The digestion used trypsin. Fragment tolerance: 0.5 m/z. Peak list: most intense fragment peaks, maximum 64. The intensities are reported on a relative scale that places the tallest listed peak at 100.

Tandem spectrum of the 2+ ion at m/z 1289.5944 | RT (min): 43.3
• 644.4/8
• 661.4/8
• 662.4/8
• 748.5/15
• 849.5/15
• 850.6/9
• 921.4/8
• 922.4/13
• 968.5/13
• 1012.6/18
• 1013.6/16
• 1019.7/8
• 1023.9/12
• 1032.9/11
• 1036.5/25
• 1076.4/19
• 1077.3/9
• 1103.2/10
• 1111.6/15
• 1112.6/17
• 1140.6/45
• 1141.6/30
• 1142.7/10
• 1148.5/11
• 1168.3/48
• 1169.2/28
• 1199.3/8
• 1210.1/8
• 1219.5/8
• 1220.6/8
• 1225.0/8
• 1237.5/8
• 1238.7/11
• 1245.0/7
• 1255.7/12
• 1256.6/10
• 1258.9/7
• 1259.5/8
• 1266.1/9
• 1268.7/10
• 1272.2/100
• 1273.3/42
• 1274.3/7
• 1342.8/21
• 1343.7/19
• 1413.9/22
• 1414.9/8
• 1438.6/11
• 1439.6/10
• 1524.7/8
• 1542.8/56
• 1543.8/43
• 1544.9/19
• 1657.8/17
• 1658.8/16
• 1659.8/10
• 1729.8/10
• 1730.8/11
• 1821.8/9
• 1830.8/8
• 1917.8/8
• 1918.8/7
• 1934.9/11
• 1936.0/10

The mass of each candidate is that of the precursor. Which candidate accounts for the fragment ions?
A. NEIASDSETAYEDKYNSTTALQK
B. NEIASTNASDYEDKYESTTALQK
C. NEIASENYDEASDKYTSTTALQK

C

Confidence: 99%
Ion assignments: b6 = 644.4; y6 = 661.4; y7 = 748.5; y8 = 849.5; y8 isotope = 850.6; b8 = 921.4; y9 = 1012.6; b9 = 1036.5; y20^2+ = 1111.6; y10 = 1140.6; y10 isotope = 1141.6; b10-17 = 1148.5; y21^2+ = 1168.3; b11-17 = 1219.5; y11-17 = 1238.7; y11 = 1255.7; y11 isotope = 1256.6; y12 = 1342.8; y12 isotope = 1343.7; y13 = 1413.9; y13 isotope = 1414.9; b13 = 1438.6; b13 isotope = 1439.6; y14-18 = 1524.7; y14 = 1542.8; y14 isotope = 1543.8; y15 = 1657.8; y15 isotope = 1658.8; b15 = 1729.8; b15 isotope = 1730.8; b16 = 1830.8; b17 = 1917.8; b17 isotope = 1918.8; y17 = 1934.9; y17 isotope = 1936.0